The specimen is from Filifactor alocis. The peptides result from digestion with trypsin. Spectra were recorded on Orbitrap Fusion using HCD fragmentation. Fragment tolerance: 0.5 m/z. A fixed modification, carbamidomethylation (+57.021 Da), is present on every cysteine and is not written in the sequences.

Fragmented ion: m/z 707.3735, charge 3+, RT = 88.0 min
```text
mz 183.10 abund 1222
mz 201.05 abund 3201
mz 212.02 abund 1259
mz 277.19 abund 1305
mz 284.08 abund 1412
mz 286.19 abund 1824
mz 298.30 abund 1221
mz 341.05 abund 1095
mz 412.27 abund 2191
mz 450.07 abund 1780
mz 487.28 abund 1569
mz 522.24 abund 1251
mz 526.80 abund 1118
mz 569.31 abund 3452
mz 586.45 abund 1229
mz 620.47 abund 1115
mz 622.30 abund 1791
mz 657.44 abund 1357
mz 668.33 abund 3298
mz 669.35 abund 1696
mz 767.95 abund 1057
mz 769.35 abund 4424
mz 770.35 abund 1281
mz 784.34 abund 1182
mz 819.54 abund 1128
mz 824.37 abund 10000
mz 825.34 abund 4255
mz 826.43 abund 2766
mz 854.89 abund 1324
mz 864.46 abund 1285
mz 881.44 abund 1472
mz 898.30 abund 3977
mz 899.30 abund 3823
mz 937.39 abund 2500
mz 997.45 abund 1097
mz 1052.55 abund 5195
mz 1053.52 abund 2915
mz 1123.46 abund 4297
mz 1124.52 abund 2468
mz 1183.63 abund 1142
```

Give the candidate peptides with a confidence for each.
NPEAPIFEVADIGVVGDLHK [98%]

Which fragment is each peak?
212.02	b2
284.08	y2
341.05	b3
412.27	b4
526.80	y10^2
569.31	y5
622.30	b6
668.33	y6
669.35	y6 M+1
769.35	b7
770.35	b7 M+1
824.37	y8
825.34	y8 M+1
854.89	y16^2
881.44	b8-NH3 or y17-H2O^2
898.30	b8
937.39	y9
997.45	b9
1052.55	y10
1053.52	y10 M+1
1123.46	y11
1124.52	y11 M+1
1183.63	b11

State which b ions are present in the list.
b2, b3, b4, b6, b7, b8, b9 and b11.

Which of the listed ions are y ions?
y2, y5, y6, y8, y9, y10, y11 and y16.

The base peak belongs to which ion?
Assignment for m/z 824.37: y8, i.e. the last 8 residues (GVVGDLHK), charge 1+.